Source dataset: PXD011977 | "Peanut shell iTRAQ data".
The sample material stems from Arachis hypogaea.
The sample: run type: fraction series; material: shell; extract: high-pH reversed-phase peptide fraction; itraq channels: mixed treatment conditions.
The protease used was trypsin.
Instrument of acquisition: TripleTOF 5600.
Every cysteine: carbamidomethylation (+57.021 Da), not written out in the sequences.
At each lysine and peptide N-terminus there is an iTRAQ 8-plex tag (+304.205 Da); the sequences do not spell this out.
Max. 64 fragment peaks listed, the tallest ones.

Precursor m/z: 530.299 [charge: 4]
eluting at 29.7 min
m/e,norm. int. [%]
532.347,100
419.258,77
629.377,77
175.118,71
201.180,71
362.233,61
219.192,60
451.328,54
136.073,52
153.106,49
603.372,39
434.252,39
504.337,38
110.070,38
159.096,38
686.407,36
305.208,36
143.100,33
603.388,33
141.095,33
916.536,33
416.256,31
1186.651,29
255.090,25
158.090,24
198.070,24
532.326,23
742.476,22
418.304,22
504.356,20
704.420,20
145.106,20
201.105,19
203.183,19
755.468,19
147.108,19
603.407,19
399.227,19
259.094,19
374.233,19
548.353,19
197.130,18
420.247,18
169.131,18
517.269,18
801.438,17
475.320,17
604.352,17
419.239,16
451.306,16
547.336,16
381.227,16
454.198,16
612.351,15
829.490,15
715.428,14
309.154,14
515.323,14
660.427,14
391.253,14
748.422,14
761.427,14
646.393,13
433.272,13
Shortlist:
  GGLATPMGGGVSSLNVQLR (secure)
Share of listed intensity explained: 38%
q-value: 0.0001
From protein: Isopropylmalate dehydrogenase-like domain-containing protein (Ahy_Scaffold1g107188, A0A444WUX6)
Order not shown by the fragments: P6-M7, G8-V11, S13-L14, Q17-L18
Peak assignments: b3 532.347, b2 419.258, y5 629.377, y1 175.118, b1 362.233, b4 603.372, a3 504.337, b5-H2O 686.407, y8 916.536, y3 416.256, y12 1186.651, y1-NH3 158.090, b5 704.420, y3-NH3 399.227, y5-NH3 612.351, y7 829.490, y4 515.323